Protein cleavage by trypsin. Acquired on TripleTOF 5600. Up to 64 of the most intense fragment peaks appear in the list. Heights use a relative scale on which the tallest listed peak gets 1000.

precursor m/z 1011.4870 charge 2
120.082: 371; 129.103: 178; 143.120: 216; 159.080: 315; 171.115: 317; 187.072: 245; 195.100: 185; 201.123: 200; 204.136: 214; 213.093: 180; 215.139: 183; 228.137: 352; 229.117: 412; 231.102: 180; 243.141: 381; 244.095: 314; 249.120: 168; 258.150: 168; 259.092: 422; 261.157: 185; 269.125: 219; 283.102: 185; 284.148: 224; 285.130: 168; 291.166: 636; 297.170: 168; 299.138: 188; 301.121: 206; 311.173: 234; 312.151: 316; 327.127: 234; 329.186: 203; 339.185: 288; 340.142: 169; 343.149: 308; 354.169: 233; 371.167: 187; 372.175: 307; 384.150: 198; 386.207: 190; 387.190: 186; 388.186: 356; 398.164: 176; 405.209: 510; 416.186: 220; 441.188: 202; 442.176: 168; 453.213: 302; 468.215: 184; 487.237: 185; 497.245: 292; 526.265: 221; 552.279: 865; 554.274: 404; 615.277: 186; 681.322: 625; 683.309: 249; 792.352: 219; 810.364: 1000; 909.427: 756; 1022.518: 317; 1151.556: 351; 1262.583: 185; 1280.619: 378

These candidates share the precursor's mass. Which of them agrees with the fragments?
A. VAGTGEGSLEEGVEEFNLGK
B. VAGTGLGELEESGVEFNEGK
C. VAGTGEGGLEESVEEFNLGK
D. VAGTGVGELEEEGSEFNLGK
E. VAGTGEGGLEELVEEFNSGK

VAGTGEGGLEELVEEFNSGK, labeled E. Matches among the b and y ions: 5 for A, 5 for B, 8 for C, 5 for D and 14 for E.

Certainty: 0.99
Ion assignments: y2 204.14, y3 291.17, y4 405.21, y5 552.28, y6 681.32, y7 810.36, y8 909.43, y9 1022.52, y10 1151.56, y11 1280.62, b2 171.12, b3 228.14, b4 329.19, b5 386.21, y1-18 129.10, y4-17 388.19, y7-18 792.35, y11-18 1262.58, b4-18 311.17, b6-18 497.25, a2 143.12, GE internal 187.07, VE-28 internal 201.12, VE internal 229.12, GEG internal 244.10, EE internal 259.09, LEE-18 internal 354.17, LEE internal 372.18, immonium F 120.08